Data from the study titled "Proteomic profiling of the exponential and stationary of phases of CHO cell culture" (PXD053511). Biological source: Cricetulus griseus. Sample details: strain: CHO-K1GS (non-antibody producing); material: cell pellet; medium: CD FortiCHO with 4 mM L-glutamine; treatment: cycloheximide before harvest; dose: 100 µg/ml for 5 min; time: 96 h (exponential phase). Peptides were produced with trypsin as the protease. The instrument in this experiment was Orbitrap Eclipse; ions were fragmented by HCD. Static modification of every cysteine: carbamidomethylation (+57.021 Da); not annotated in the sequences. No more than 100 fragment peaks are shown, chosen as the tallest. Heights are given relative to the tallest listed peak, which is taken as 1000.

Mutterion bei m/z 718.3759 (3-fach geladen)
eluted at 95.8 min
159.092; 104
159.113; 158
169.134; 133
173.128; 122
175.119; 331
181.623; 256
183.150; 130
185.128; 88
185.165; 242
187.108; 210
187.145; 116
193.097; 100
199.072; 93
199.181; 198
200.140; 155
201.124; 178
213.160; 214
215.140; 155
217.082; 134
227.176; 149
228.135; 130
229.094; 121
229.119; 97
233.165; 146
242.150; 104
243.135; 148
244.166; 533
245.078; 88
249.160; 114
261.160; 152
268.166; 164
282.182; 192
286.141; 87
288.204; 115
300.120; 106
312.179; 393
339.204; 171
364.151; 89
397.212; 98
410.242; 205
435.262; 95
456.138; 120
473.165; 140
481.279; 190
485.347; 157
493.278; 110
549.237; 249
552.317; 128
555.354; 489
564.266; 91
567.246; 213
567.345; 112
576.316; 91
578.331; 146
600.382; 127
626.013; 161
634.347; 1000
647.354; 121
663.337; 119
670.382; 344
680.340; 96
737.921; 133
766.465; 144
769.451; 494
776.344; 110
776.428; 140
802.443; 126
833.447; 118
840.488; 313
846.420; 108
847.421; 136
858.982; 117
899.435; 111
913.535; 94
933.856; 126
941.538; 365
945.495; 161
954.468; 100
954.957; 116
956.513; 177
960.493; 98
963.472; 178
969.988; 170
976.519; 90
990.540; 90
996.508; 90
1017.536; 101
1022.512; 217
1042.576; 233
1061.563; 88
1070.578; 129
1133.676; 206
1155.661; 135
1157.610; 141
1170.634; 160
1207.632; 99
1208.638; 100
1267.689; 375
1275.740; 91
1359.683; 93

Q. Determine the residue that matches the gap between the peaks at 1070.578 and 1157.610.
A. Here the gap is 87.032, a match for serine (S) with its residue mass of 87.032.

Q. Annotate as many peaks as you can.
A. 244.166 = y2 | 555.354 = y5 | 670.382 = y6 | 769.451 = y7 | 840.488 = y8 | 941.538 = y9 | 1070.578 = y10 | 1157.610 = y11 | 187.108 = b2 | 663.337 = b6 | 776.428 = b7 | 833.447 = b8 | 996.508 = b9 | 1359.683 = y13-18 | 680.340 = y13-18^2 | 282.182 = b3-18 | 159.113 = a2 | 242.150 = int. AIG | 286.141 = int. AVD | 364.151 = int. YEA

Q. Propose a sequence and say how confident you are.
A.
#1 VSLYEAIGYSETAVDPTLPK 99%

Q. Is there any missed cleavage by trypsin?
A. No, none.

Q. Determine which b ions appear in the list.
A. b2, b6, b7, b8 and b9.

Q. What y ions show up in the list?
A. y2, y5, y6, y7, y8, y9, y10 and y11.